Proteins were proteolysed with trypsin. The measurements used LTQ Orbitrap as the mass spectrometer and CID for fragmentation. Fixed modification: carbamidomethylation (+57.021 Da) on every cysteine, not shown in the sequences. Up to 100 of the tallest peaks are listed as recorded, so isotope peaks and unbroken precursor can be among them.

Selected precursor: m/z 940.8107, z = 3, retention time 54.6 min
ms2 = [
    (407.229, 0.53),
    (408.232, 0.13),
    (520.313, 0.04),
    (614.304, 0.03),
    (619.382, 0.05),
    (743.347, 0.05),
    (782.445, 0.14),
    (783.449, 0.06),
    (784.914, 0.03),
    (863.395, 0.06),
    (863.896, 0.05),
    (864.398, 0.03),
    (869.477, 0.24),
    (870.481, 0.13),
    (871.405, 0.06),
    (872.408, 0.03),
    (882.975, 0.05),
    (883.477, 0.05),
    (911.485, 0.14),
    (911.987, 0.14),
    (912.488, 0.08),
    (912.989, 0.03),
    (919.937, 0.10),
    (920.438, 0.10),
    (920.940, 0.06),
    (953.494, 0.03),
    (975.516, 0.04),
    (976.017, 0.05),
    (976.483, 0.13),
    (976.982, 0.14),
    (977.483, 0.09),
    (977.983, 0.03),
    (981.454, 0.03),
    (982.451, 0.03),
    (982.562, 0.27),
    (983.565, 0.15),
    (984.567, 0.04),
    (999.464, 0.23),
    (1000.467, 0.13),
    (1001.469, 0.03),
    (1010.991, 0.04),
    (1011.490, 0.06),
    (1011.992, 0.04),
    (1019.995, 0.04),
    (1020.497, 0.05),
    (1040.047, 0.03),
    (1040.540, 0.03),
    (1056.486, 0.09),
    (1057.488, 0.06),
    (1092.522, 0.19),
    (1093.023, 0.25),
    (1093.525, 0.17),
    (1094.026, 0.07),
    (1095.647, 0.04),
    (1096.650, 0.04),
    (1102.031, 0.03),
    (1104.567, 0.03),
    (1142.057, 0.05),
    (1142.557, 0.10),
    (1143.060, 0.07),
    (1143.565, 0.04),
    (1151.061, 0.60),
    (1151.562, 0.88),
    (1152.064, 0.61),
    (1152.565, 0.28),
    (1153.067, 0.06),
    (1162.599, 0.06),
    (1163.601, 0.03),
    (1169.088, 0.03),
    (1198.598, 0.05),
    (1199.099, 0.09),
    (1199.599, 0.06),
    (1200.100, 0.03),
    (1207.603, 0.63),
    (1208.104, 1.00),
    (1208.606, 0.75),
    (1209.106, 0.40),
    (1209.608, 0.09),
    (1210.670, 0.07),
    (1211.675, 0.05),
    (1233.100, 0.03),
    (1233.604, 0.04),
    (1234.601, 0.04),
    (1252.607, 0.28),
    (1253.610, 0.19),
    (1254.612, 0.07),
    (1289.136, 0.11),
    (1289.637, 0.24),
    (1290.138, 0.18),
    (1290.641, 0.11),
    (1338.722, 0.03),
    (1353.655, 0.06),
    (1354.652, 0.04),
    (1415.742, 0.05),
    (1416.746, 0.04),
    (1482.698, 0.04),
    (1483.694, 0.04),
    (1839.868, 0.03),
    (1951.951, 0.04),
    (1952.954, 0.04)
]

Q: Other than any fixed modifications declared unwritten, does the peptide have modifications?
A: The answer is no.

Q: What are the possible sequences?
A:
- ELLEEEQQGPVTEQDIISYVLYPK (confidence 99%)

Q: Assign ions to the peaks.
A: 407.229 -> y3, 408.232 -> y3 iso1, 520.313 -> y4, 614.304 -> b5, 619.382 -> y5, 743.347 -> b6, 782.445 -> y6, 783.449 -> y6 iso1, 784.914 -> y13++, 869.477 -> y7, 870.481 -> y7 iso1, 871.405 -> b7, 872.408 -> b7 iso1, 882.975 -> y15++, 883.477 -> y15++ iso1, 911.485 -> y16++, 911.987 -> y16++ iso1, 912.488 -> y16++ iso2, 912.989 -> y16++ iso3, 975.516 -> y17++, 976.017 -> y17++ iso1, 981.454 -> b8-H2O, 982.451 -> b8-H2O iso1, 982.562 -> y8, 983.565 -> y8 iso1, 984.567 -> y8 iso2, 999.464 -> b8, 1000.467 -> b8 iso1, 1001.469 -> b8 iso2, 1056.486 -> b9, 1057.488 -> b9 iso1, 1095.647 -> y9, 1096.650 -> y9 iso1, 1210.670 -> y10, 1211.675 -> y10 iso1, 1233.100 -> y21++, 1233.604 -> y21++ iso1, 1252.607 -> b11, 1253.610 -> b11 iso1, 1254.612 -> b11 iso2, 1338.722 -> y11, 1353.655 -> b12, 1354.652 -> b12 iso1, 1482.698 -> b13, 1483.694 -> b13 iso1, 1951.951 -> b17, 1952.954 -> b17 iso1

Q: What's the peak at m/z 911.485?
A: m/z 911.485 is y16++: the last 16 residues (GPVTEQDIISYVLYPK), charge 2+.

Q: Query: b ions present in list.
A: b5, b6, b7, b8, b9, b11, b12, b13 and b17.

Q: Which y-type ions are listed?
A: y3, y4, y5, y6, y7, y8, y9, y10, y11, y13, y15, y16, y17 and y21.

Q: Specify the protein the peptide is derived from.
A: Pyruvate carboxylase (pycA, A0A0H3JRU9), residues 960 to 983.